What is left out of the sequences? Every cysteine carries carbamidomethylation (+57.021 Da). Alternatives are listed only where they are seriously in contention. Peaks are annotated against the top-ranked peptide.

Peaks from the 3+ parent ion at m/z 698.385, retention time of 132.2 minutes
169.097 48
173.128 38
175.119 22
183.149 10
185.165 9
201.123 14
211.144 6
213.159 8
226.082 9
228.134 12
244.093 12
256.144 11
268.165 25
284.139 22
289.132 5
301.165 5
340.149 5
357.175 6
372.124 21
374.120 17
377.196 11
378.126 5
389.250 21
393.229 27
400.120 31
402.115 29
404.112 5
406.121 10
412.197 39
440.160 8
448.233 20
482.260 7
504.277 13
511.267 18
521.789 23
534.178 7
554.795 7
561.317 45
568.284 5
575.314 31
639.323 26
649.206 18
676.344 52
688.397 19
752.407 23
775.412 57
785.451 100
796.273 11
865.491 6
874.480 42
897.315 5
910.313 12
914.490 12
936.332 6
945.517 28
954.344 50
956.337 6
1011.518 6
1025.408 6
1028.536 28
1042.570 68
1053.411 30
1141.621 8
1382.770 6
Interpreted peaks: 785.451 = y7; 412.197 = int(PWQ); 173.128 = a2; 575.314 = y5; 1028.536 = y9; 393.229 = y7++; 639.323 = int(PWQVGA); 175.119 = y1; 389.250 = y3; 688.397 = y6; 511.267 = int(VPWQ); 201.123 = b2; 504.277 = y4; 914.490 = y8; 228.134 = int(VGA); 1141.621 = y10; 357.175 = int(LNE); 1382.770 = y13; 1011.518 = y9-NH3; 568.284 = int(PWQVG)
Peptide: TVPWQVGAILNEPLADTLR
Estimated confidence: 99%
Also possible: n/a
Modified residues: none | Molecular formula: C95H153N25O28 | Calculated monoisotopic mass: 2092.1317 Da | Bonds covered: 11 of 18 | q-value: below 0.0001 | Organism: Ruegeria pomeroyi | Precursor neutral mass: 2092.133 Da | Residues the ladder does not order: T1-V2, P3-V6, G7-I9, T17-L18

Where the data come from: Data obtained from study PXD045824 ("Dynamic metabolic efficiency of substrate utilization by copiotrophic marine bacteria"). Species in the dataset: Alteromonas macleodii and Ruegeria pomeroyi DSS-3. The proteins underwent trypsin digestion. The spectra were recorded on Orbitrap Fusion.